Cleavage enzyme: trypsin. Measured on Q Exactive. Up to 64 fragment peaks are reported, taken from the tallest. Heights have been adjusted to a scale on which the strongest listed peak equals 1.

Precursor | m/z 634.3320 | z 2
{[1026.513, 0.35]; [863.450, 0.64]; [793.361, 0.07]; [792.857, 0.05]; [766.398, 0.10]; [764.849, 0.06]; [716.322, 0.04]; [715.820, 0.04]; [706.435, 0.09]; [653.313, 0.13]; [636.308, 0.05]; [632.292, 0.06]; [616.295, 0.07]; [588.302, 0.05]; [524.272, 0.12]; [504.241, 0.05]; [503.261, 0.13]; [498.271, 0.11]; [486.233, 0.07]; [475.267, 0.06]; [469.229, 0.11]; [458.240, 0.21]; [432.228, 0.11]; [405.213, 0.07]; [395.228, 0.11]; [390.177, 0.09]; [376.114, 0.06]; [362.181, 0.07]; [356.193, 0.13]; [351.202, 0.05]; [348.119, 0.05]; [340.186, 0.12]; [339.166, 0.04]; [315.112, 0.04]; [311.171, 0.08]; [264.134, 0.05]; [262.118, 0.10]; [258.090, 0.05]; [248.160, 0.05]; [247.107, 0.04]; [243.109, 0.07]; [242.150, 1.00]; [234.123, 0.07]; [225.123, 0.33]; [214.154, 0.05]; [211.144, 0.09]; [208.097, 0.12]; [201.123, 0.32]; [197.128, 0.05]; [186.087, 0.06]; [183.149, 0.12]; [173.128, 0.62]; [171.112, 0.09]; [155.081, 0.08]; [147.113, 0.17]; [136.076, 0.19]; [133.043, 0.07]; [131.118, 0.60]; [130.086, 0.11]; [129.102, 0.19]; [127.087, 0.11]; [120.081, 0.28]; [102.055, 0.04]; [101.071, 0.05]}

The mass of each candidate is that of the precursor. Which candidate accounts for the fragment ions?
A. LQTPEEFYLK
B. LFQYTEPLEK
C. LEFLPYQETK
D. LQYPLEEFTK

D. A count of matched b and y ions gives 3 for A, 1 for B, 2 for C and 11 for D.

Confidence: 0.99
Marked peaks: y1 147.113; y2 248.160; y3 395.228; y4 524.272; y5 653.313; y6 766.398; y7 863.450; y7 2+ 432.228; y8 1026.513; b2 242.150; b3 405.213; y1-H2O 129.102; y1-NH3 130.086; b2-NH3 225.123; a2 214.154; internal-PL-CO 183.149; internal-PL 211.144; internal-PLE 340.186; internal-PLEE 469.229; internal-PLEEF 616.295; immonium Q 101.071; immonium E 102.055; immonium F 120.081; immonium Y 136.076